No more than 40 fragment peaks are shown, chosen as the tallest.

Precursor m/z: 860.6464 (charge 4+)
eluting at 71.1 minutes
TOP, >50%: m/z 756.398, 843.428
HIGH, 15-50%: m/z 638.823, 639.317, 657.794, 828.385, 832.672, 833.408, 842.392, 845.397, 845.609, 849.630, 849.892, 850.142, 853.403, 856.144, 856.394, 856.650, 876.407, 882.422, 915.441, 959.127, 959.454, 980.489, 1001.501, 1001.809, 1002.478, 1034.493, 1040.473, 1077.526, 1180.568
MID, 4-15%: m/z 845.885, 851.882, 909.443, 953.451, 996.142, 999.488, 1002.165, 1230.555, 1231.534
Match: SSFDQMVSGTSFQRLIPEDGPAAHSPEQVQR + a calcium ion in place of two protons (+37.947 Da) (site open) [40%]
Fragment annotation:
y12^2: 638.823
y6: 756.398
y7: 843.428
y23^3: 853.403
precursor-H2O^4: 856.144
precursor-NH3^4: 856.394
precursor-NH3^4 iso1: 856.650
y24^3: 882.422
y25^3: 915.441
y26^3: 959.127
y26^3 iso1: 959.454
y8: 980.489
y27^3: 1001.809
y9-NH3: 1034.493
b23^2: 1230.555

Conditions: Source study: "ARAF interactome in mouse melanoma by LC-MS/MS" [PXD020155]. The biological source of the sample is Mus musculus. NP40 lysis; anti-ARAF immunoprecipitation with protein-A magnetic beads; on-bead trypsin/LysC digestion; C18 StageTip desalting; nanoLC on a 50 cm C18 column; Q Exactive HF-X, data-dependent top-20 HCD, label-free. Recorded for this sample: strain: NRAS-mutated mouse melanoma cells; material: cultured melanoma cells; medium: HAM F-12 with 10% fetal bovine serum; extract: anti-ARAF immunoprecipitation, on-bead tryptic digest. For digestion, trypsin was used. Instrument: Q Exactive HF-X (fragmentation by HCD).